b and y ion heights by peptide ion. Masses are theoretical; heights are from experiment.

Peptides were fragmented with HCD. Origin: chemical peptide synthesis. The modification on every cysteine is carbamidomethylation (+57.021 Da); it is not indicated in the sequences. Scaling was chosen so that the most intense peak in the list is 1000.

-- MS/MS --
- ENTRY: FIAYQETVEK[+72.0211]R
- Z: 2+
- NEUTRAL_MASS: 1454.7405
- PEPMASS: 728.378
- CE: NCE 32
       m/z norm. int.      label
--------------------------------
   175.119        498       y(1)
   261.160       1000       b(2)
   332.197        638       b(3)
   352.701         35     y(5)++
   375.235        299       y(2)
   481.251         23     y(7)++
   495.260         70       b(4)
   504.278        219       y(3)
   562.783         18     y(8)++
   598.301         45     y(9)++
   603.346        226       y(4)
   623.319         83       b(5)
   704.394        366       y(5)
   752.361          5       b(6)
   833.436        752       y(6)
   961.495        411       y(7)
  1081.520         46       b(9)
  1124.558        466       y(8)
  1195.595        572       y(9)
  1308.679         15      y(10)

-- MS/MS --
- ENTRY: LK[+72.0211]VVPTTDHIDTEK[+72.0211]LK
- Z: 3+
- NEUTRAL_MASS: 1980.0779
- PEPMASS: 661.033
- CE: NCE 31
       m/z norm. int.      label
--------------------------------
   147.113        128       y(1)
   260.197         31       y(2)
   314.207        451       b(2)
   403.219          9     y(6)++
   413.276        251       b(3)
   459.761          9     y(7)++
   460.313         19       y(3)
   512.344         26       b(4)
   528.290         36     y(8)++
   585.804         21     y(9)++
   589.356         22       y(4)
   609.397          5       b(5)
   636.328          5    y(10)++
   686.851        113    y(11)++
   690.403         70       y(5)
   735.378       1000    y(12)++
   761.393          8    b(13)++
   784.912        231    y(13)++
   805.430        115       y(6)
   834.446        133    y(14)++
   861.451         18    b(14)++
   918.514         18       y(7)
   934.504         51    y(15)++
  1055.573         43       y(8)
  1063.578          5       b(9)
  1170.600        123       y(9)
  1372.695         14      y(11)
  1469.748         96      y(12)

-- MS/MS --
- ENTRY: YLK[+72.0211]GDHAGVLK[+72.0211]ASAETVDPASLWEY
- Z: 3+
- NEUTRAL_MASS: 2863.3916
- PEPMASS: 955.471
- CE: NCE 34
       m/z norm. int.      label
--------------------------------
   182.081        654       y(1)
   311.124        150       y(2)
   429.211        125     b(7)++
   477.271        327       b(3)
   497.203        188       y(3)
   663.856        238    b(11)++
   699.375        272    b(12)++
   786.378        218       b(6)
   842.931        138    b(15)++
   857.415        237       b(7)
   865.409        140       y(7)
   893.455        116    b(16)++
   914.437        150       b(8)
  1000.502        139    b(18)++
  1013.505        821       b(9)
  1084.547        173    b(20)++
  1108.547        367    y(20)++
  1126.589       1000      b(10)
  1194.571        231    y(22)++
  1326.705        877      b(11)
  1397.742        566      b(12)
  1484.774        286      b(13)
  1555.812        159      b(14)
  1684.854        163      b(15)

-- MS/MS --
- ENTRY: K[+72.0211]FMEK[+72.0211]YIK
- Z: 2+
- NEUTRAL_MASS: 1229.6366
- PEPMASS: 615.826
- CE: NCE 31
       m/z norm. int.      label
--------------------------------
   147.113        459       y(1)
   260.197        145       y(2)
   348.192        399       b(2)
   423.260        226       y(3)
   442.233         23     y(6)++
   479.232        156       b(3)
   486.231          2     b(6)++
   608.275        168       b(4)
   623.376        162       y(4)
   752.419        394       y(5)
   808.391         66       b(5)
   883.459       1000       y(6)
   971.454         33       b(6)
  1030.528        560       y(7)
  1084.538         11       b(7)

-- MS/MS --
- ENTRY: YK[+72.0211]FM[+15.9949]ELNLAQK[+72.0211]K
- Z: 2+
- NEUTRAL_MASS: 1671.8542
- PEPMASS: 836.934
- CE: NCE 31
       m/z norm. int.      label
--------------------------------
   147.113       1000       y(1)
   347.229        477       y(2)
   364.187        892       b(2)
   387.229         78     y(6)++
   443.771         39     y(7)++
   475.287        205       y(3)
   508.293        362     y(8)++
   511.255        875       b(3)
   546.325        499       y(4)
   564.276         60     b(8)++
   659.409         22       y(5)
   755.403        195    y(11)++
   773.452        292       y(6)
   886.536        176       y(7)
   900.417         62       b(6)
  1015.578        190       y(8)
  1127.544        195       b(8)
  1162.614        282       y(9)
  1309.682        295      y(10)

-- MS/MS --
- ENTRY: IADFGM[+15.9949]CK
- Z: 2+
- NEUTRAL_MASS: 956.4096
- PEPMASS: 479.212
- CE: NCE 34
       m/z norm. int.      label
--------------------------------
   147.113        607       y(1)
   185.128       1000       b(2)
   300.155        407       b(3)
   511.200        174       y(4)

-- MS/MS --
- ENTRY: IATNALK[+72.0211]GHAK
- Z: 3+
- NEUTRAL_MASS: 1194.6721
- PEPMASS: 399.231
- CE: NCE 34
       m/z norm. int.      label
--------------------------------
   147.113        506       y(1)
   185.128        308       b(2)
   218.150        249       y(2)
   306.677         89     y(5)++
   355.209        243       y(3)
   363.219         87     y(6)++
   400.219         63       b(4)
   412.230        785       y(4)
   471.256         50       b(5)
   584.340         65       b(6)
   612.346       1000       y(5)
   725.430        547       y(6)
   796.468        481       y(7)
   910.510        241       y(8)

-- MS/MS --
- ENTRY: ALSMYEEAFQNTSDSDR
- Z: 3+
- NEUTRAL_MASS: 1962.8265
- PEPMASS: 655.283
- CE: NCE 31
       m/z norm. int.      label
--------------------------------
   175.119       1000       y(1)
   185.128        664       b(2)
   272.160        617       b(3)
   290.146        291       y(2)
   340.646         48     y(6)++
   377.178        703       y(3)
   403.201         74       b(4)
   492.205        340       y(4)
   566.264        101       b(5)
   579.237        902       y(5)
   635.271         34    y(11)++
   680.285        422       y(6)
   695.307         27       b(6)
   794.328        796       y(7)
   824.349         92       b(7)
   895.387        179       b(8)
   922.386        360       y(8)
  1069.454        256       y(9)
  1140.492        101      y(10)
  1269.534         15      y(11)
  1561.640         38      y(13)

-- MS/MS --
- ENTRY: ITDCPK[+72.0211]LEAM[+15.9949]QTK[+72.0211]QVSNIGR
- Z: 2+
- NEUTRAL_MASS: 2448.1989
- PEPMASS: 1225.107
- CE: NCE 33
       m/z norm. int.      label
--------------------------------
   175.119        821       y(1)
   215.139        303       b(2)
   232.140        280       y(2)
   546.299       1000       y(5)
   773.426        371       y(7)
   973.543        605       y(8)
  1074.590        460       y(9)
  1549.764        496      y(13)

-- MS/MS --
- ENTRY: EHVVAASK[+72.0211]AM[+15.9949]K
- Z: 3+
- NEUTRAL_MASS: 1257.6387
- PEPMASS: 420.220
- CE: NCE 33
       m/z norm. int.      label
--------------------------------
   147.113        244       y(1)
   267.109        855       b(2)
   283.154         73     y(4)++
   294.148        267       y(2)
   365.185        568       y(3)
   366.177       1000       b(3)
   447.242        213     y(8)++
   465.246        486       b(4)
   536.283        510       b(5)
   565.301        182       y(4)
   565.305        182    y(10)++
   607.320        239       b(6)
   652.333        294       y(5)
   723.371         62       y(6)

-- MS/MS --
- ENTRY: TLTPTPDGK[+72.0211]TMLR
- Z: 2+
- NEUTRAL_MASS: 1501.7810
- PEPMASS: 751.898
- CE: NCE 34
       m/z norm. int.      label
--------------------------------
   175.119        175       y(1)
   215.139        498       b(2)
   288.203         35       y(2)
   316.187        122       b(3)
   419.243         30       y(3)
   492.256         15     b(9)++
   495.258        533     y(8)++
   520.291         56       y(4)
   545.782         78     y(9)++
   594.308         58    y(10)++
   644.832         65    y(11)++
   720.407         22       y(5)
   777.429        389       y(6)
   892.456        154       y(7)
   983.504         31       b(9)
   989.508       1000       y(8)
  1090.556        158       y(9)
  1187.609        755      y(10)
  1288.657        115      y(11)